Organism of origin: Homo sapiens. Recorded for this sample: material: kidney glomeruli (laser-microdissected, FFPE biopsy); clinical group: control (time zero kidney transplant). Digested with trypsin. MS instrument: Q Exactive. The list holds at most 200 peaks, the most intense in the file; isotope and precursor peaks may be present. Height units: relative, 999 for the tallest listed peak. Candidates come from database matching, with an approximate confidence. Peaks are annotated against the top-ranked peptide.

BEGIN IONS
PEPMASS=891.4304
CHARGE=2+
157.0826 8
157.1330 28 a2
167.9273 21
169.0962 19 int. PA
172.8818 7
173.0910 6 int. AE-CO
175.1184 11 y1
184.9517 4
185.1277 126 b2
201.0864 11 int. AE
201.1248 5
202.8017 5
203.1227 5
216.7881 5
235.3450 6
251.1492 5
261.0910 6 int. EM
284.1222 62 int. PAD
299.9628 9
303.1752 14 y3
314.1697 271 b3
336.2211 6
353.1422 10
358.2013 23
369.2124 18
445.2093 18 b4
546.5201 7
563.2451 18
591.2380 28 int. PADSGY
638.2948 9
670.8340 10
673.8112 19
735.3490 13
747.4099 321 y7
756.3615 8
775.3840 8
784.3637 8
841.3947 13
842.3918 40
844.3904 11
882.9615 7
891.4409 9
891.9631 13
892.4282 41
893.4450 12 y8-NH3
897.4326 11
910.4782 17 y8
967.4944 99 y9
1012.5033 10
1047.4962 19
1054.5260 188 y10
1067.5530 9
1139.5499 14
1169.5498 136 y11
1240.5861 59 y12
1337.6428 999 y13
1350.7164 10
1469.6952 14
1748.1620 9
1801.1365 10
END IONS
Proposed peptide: LAEMPADSGYPAYLGAR
Conf.: 0.99
PTMs: none | Calculated monoisotopic mass: 1780.8454 Da | Error: +0.5 ppm | Matched intensity: 84% | Protein's organism: Homo sapiens